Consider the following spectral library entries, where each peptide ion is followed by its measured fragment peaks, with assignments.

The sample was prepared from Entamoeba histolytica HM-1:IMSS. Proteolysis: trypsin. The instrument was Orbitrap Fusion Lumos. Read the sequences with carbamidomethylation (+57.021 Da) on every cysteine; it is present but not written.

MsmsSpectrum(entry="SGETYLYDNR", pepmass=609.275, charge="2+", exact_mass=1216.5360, peaks={129.1021: 0.06, 130.0498: 0.06, 136.0755: (0.27, "imm(Y)"), 145.0607: (0.41, "b2"), 147.1128: 0.04, 158.0922: (0.03, "y1-NH3"), 175.1188: (0.15, "y1"), 185.0921: 0.05, 187.0712: (0.14, "int GE"), 190.0531: 0.09, 195.0767: 0.03, 203.1027: (0.04, "int ET-CO"), 213.0870: (0.14, "int ET-H2O"), 221.0827: 0.05, 231.0976: (0.11, "int ET"), 237.1233: (0.17, "int TY-CO"), 239.0950: 0.06, 244.2131: 0.08, 246.1089: (0.05, "a3"), 247.1075: (0.03, "int TY-H2O"), 249.1596: (0.10, "int YL-CO"), 256.0927: (0.06, "b3-H2O"), 263.1028: 0.03, 265.1181: (0.09, "int TY"), 270.1085: (0.06, "int GET-H2O"), 272.1354: (0.11, "y2-NH3"), 274.1033: (0.38, "b3"), 277.1544: (0.06, "int YL"), 288.1191: (0.07, "int GET"), 289.1617: (0.82, "y2"), 299.0616: 0.05, 300.2038: 0.04, 330.1478: 0.04, 339.1299: 0.04, 355.0698: 0.24, 357.1403: (0.18, "b4-H2O"), 375.1512: (0.12, "b4"), 387.1615: (0.05, "y3-NH3"), 392.1450: 0.07, 404.1887: (0.19, "y3"), 415.0373: 0.03, 475.1822: 0.05, 492.2081: 0.08, 493.1898: 0.05, 502.1929: 0.05, 510.2186: (0.04, "a5"), 520.2040: (0.09, "b5-H2O"), 538.2139: (0.05, "b5"), 550.2239: (0.07, "y4-NH3"), 567.2515: (0.73, "y4"), 599.3260: 0.04, 663.3087: (0.05, "y5-NH3"), 680.3350: (1.00, "y5"), 698.3942: 0.08, 812.3557: 0.03, 826.3729: (0.03, "y6-NH3"), 830.4531: 0.04, 843.3981: (0.78, "y6"), 926.4344: (0.03, "y7-H2O"), 927.4258: (0.03, "y7-NH3"), 944.4451: (0.58, "y7"), 1027.5559: 0.04, 1073.4857: (0.05, "y8"), 1130.5051: (0.03, "y9")})
Confidence in the match: 99%

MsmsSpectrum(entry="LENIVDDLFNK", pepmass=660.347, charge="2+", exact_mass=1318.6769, peaks={147.1127: (0.13, "y1"), 173.1286: 0.08, 175.1188: 0.05, 183.1132: 0.07, 185.1651: (0.04, "int IV-CO"), 197.1289: 0.07, 200.1394: (0.49, "int NI-CO"), 201.1233: (0.08, "int DL-CO"), 213.1599: (0.04, "int IV"), 215.1391: (0.97, "a2"), 226.0822: (0.08, "int EN-H2O"), 226.1189: 0.05, 228.1344: (0.17, "int NI"), 229.1186: (0.04, "int DL"), 243.1339: (0.81, "b2"), 244.0928: (0.15, "int EN"), 244.1284: (0.05, "y2-NH3"), 244.2130: 0.14, 246.1562: 0.05, 261.1559: (0.33, "y2"), 262.1197: (0.03, "int FN"), 294.1451: 0.04, 300.2030: 0.08, 311.1718: 0.05, 327.2027: (0.03, "int NIV"), 329.1823: (0.04, "a3"), 330.1295: (0.16, "int VDD"), 339.1658: (0.07, "b3-H2O"), 340.1494: (0.03, "b3-NH3"), 344.1452: (0.11, "int DDL"), 357.1770: (0.79, "b3"), 391.1973: (0.04, "y3-NH3"), 393.2133: 0.04, 408.2241: (0.28, "y3"), 411.2237: 0.04, 415.2197: 0.04, 442.2667: (0.14, "a4"), 443.2136: (0.10, "int IVDD"), 456.2461: (0.04, "int ENIV"), 470.2608: (0.10, "b4"), 488.2829: 0.09, 491.2136: (0.09, "int DDLF"), 521.3078: (0.21, "y4"), 524.3054: 0.03, 557.2560: 0.06, 562.2874: 0.03, 590.2831: 0.06, 636.3358: (0.24, "y5"), 670.3396: 0.05, 704.3234: 0.03, 751.3614: (0.57, "y6"), 817.4103: 0.03, 832.4195: (0.03, "y7-H2O"), 833.4041: (0.05, "y7-NH3"), 850.4297: (1.00, "y7"), 851.5320: 0.03, 963.5129: (0.23, "y8"), 973.5005: 0.05, 1060.5343: (0.09, "y9-NH3"), 1077.5571: (0.52, "y9"), 1188.5896: (0.05, "y10-H2O"), 1189.5669: (0.04, "y10-NH3"), 1206.6067: (0.10, "y10"), 1217.5651: 0.06})
Confidence in the match: 99%